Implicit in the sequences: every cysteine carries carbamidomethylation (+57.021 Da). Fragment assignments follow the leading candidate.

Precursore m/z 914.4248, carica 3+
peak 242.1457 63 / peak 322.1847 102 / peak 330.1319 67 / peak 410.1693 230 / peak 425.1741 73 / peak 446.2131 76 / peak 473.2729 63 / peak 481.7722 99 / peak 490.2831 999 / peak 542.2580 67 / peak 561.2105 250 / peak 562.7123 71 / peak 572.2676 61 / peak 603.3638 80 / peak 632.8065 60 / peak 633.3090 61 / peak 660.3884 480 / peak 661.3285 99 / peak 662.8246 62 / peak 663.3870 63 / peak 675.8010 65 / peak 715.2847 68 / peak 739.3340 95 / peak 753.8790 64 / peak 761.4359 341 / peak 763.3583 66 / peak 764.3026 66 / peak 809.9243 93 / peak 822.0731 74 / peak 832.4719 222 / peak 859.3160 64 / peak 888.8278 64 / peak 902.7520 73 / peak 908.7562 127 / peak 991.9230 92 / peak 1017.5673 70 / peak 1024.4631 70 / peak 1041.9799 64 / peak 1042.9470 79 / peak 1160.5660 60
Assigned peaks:
* 490.28 = y4
* 660.39 = y6
* 761.44 = y7
* 410.17 = b3
* 832.47 = y8
* 908.76 = prec-NH3³⁺
* 322.18 = y2
* 661.33 = y13²⁺
* 809.92 = y16²⁺
* 603.36 = y5
* 1017.57 = y10
* 859.32 = b7
* 633.31 = y12²⁺ M+1
* 1160.57 = y11-NH3
* 632.81 = y12²⁺
Proposed peptide: FDFMGTCTYLLAGSCGQATGLPAFR
How sure: very strong, 99%
Chemical formula: C121H181N31O36S3
Calculated monoisotopic mass: 2740.2448 Da
Share of listed intensity explained: 61%
Protein: Fc gamma binding protein (FCGBP, A0A8D1ZJ65)
Residues: 437-461
Taxon: Sus scrofa
Residues whose order the peaks leave open: F1-F3, M4-C7, T8-Y9, L10-A12, S14-C15, G16-Q17, P22-A23, F24-R25

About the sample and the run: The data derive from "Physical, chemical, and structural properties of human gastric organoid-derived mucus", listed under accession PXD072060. The study's record names Homo sapiens and Sus scrofa domesticus. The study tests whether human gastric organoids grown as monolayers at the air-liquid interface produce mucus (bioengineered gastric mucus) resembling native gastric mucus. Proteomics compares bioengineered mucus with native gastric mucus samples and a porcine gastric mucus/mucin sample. Digested with trypsin. Spectra were acquired on Bruker Daltonics timsTOF series.